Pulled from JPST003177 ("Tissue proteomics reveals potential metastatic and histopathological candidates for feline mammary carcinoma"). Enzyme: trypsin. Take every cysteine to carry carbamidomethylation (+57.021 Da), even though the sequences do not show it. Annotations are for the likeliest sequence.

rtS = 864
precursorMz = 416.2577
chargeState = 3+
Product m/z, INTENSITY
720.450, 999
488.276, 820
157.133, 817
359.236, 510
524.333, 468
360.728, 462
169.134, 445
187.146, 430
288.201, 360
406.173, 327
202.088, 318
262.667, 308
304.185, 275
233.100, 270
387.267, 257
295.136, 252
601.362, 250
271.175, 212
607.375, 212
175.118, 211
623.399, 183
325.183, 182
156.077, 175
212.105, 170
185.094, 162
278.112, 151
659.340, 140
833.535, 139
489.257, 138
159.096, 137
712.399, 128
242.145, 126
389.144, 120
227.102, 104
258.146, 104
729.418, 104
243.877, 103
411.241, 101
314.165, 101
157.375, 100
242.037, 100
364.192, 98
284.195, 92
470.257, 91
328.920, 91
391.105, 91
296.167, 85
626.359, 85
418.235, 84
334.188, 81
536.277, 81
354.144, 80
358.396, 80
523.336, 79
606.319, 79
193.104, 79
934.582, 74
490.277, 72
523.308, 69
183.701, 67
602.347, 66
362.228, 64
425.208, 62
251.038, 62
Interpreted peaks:
175.118: y1+
288.201: y2+
304.185: y4++
720.450: y5+
360.728: y5++
271.175: y2-NH3+
187.146: a2+
Possible sequences: {"LTLAQLYRIR": 0.90}
Mods: none
Molecular formula: C57H99N17O14
Calculated monoisotopic mass: 1245.7557 Da
Precursor error: -3.6 ppm
Intensity explained: 23%
Backbone bonds with an ion: 4 of 9